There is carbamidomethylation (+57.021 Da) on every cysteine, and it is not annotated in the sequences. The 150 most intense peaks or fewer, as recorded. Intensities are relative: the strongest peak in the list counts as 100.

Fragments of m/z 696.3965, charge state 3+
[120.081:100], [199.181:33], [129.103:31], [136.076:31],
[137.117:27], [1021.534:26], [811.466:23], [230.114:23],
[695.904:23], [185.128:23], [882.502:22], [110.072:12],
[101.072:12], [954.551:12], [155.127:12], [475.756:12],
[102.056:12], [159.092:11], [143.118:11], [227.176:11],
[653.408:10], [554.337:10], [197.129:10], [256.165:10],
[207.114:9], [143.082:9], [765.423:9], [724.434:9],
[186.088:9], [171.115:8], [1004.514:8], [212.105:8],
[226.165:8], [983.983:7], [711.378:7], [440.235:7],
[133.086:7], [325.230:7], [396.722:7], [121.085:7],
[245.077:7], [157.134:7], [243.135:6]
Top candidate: SK(+8)LEDIANAALAASAVTQVAK(+8), probability 0.99
PTMs: a heavy SILAC label on K2 and a heavy SILAC label on K21
Chemical formula: C77[13C]12H155N21[15N]4O31
Monoisotopic mass: 2086.1605 Da
Share of listed intensity explained: 38%
Cleavages seen: 12 of 20
From protein: Sec1 family domain-containing protein 1 (SCFD1, Q8WVM8)
Order not fixed by the main ion series: S1-A7, L11-A12, T17-Q18
Peak assignments: 101.072 imm. Q | 102.056 imm. E | 137.117 y1-H2O | 155.127 y1 | 226.165 y2 | 230.114 internal AAS | 256.165 internal AAL | 325.230 y3 | 440.235 b8++ | 475.756 b9++ | 554.337 y5 | 653.408 y6 | 724.434 y7 | 765.423 b7 | 811.466 y8 | 882.502 y9 | 1004.514 b10-NH3 | 1021.534 b10

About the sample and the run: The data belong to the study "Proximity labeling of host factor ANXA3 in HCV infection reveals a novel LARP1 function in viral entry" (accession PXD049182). The study looks for host proteins near annexin A3 (ANXA3) in hepatitis C virus-infected hepatoma cells, using BioID2 proximity labeling with SILAC quantification. ANXA3-BioID2 or BioID2-only cells, HCV-infected or uninfected, were biotin-labeled. The sample: organism: Homo sapiens; hepatitis C virus; strain: Huh7.5; material: cell lysate streptavidin pull-down; extract: biotinylated proteins, streptavidin enrichment, in-gel trypsin digest. The digesting enzyme was trypsin. Fragmentation: HCD; instrument: Q Exactive.